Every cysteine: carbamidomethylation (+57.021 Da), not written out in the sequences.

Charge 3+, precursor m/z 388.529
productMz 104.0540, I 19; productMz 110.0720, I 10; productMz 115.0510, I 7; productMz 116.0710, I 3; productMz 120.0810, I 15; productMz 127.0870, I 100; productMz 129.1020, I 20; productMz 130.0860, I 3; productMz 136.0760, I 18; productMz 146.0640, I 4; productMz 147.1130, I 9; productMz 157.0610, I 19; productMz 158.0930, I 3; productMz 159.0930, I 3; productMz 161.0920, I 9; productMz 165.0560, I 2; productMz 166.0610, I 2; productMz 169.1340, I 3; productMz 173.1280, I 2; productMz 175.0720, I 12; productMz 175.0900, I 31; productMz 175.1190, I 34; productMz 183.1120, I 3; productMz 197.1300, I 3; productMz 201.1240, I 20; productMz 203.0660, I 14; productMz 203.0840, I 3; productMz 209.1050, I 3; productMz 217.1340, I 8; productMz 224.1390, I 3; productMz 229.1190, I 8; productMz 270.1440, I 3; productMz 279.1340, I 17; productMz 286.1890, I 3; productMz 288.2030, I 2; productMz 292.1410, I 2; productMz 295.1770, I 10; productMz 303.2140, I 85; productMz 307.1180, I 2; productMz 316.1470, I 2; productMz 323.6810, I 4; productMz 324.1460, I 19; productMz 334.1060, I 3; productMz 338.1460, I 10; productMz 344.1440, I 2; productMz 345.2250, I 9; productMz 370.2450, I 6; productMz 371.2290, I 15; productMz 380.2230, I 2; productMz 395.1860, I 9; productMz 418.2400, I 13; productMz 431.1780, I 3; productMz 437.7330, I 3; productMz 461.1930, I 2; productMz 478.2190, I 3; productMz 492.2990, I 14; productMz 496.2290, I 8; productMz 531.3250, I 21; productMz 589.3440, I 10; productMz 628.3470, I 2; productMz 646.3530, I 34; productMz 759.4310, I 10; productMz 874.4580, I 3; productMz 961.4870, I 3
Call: AMSDLDIDKR
How sure: almost certain
Modified residues: none
Formula: C47H82N14O18S
Monoisotopic mass: 1162.5652 Da
Share of listed intensity explained: 38%
Bonds covered: 8 of 9
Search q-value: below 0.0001
Source protein: Cystathionine beta-lyase (NCU00522, Q7SCL5)
Residues: 378-387
Taxon: Neurospora crassa
Order not shown by the fragments: A1-M2
Fragment annotation:
303.2140  y2
646.3530  y5
175.1190  y1
175.0900  a2
531.3250  y4
104.0540  immonium M
418.2400  y3
759.4310  y6
323.6810  y5^2
203.0840  b2
286.1890  y2-NH3
874.4580  y7
437.7330  y7^2
961.4870  y8
158.0930  y1-NH3
334.1060  internal-MSD
431.1780  internal-SDLD
380.2230  y6^2
344.1440  internal-DLD
628.3470  y5-H2O

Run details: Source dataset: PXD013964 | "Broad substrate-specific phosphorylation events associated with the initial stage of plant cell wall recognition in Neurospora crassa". Sampled organism(s): Neurospora crassa. Sample details: strain: FGSC 2489; genotype: wild type; medium: Vogel's salts, pre-grown on 2% sucrose; treatment: D-galacturonic acid + L-rhamnose; dose: 1 mM each; time: 2 minute. Digest: trypsin. For these measurements the instrument was Q Exactive.